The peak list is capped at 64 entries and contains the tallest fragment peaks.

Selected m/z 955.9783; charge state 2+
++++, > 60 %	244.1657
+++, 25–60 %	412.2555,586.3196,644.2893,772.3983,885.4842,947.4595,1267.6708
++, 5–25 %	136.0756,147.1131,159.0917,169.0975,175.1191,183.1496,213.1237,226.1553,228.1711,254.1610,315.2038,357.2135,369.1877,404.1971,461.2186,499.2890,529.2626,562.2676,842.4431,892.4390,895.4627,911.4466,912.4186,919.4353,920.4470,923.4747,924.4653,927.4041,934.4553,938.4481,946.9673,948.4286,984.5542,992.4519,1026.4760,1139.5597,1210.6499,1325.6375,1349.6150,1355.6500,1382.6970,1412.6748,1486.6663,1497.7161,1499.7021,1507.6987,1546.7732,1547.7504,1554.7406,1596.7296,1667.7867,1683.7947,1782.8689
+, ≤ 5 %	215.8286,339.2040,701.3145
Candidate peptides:
1. KVEGDDGPEVLWSSPAPK 0.99
Precursor mass error: -0.1 ppm; Intensity explained: 70%; Backbone bonds with an ion: 16 of 17; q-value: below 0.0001; From protein: Uncharacterized protein (Esi_0017_0120, D7FML9); Position in protein: 327-344; Observed mass: 1909.942 Da; Residues the ladder does not order: P8-E9
Peak identities: 147.11 y1+ | 159.09 imm W | 169.10 internal PA | 226.16 y2-H2O+ | 228.17 b2+ | 244.17 y2+ | 315.20 y3+ | 339.20 b3-H2O+ | 357.21 b3+ | 412.26 y4+ | 499.29 y5+ | 529.26 b5+ | 586.32 y6+ | 644.29 b6+ | 701.31 b7+ | 772.40 y7+ | 885.48 y8+ | 927.40 b9+ | 946.97 precursor-H2O++ | 947.46 precursor-NH3++ | 984.55 y9+ | 1026.48 b10+ | 1139.56 b11+ | 1210.65 y11+ | 1267.67 y12+ | 1325.64 b12+ | 1382.70 y13+ | 1412.67 b13+ | 1497.72 y14+ | 1499.70 b14+ | 1554.74 y15+ | 1667.79 b16+ | 1683.79 y16+ | 1782.87 y17+

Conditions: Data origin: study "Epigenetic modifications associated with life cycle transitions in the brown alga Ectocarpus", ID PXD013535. Biological source: Ectocarpus siliculosus. Conditions of this sample: strain: Ec32; material: histones from isolated nuclei; extract: acid-extracted histones, SDS-PAGE gel band, protease digest. The peptides come from proteins digested with trypsin. The fragmentation method was HCD, and the measurements were made on Q Exactive HF-X.